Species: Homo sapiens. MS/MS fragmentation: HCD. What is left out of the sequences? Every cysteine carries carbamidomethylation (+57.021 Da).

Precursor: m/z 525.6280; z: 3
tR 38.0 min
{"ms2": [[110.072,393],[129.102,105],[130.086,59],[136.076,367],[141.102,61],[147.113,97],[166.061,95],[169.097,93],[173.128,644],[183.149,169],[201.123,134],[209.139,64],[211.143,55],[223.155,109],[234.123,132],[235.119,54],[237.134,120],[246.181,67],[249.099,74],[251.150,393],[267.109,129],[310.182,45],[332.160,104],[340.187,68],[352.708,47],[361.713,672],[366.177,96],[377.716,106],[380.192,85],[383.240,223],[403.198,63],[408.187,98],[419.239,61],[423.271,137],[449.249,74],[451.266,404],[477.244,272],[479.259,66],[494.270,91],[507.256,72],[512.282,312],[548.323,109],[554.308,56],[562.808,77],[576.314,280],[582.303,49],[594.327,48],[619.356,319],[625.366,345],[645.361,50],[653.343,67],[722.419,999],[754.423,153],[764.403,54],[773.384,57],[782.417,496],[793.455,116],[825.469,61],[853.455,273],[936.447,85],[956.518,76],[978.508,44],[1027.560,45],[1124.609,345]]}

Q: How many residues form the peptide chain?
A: It contains 14 residues.

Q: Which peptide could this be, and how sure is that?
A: SILHPAYAPIEHVK, high

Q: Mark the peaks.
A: immonium H (110.072), y1-H2O (129.102), y1-NH3 (130.086), immonium Y (136.076), int PA-CO (141.102), y1 (147.113), int PA (169.097), a2 (173.128), int PI-CO (183.149), b2 (201.123), int HV-CO (209.139), int PI (211.143), int LH-CO (223.155), int HP (235.119), int HV (237.134), y2 (246.181), int EH-H2O (249.099), int LH (251.150), int EH (267.109), b6++ (310.182), int PAY (332.160), int PIE (340.187), y6-H2O++ (352.708), y6++ (361.713), int EHV (366.177), int IEH (380.192), y3 (383.240), int PAYA (403.198), int LHPA (419.239), a4 (423.271), b4 (451.266), int PIEH (477.244), int IEHV (479.259), y4-H2O (494.270), y4 (512.282), b5 (548.323), y10++ (562.808), int PIEHV (576.314), b6 (619.356), y5 (625.366), y6 (722.419), a7 (754.423), b7-H2O (764.403), b7 (782.417), y7 (793.455), b8 (853.455), y8 (956.518), y9 (1027.560), y10 (1124.609)

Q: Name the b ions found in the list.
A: b2, b4, b5, b6, b7 and b8.

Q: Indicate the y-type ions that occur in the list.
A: y1, y2, y3, y4, y5, y6, y7, y8, y9 and y10.

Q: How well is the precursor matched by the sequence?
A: By calculation the m/z is 525.6278, which means an error of +0.3 ppm.

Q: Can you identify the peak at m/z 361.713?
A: The m/z 361.713 peak is y6++, meaning the last 6 residues (PIEHVK), charge 2+.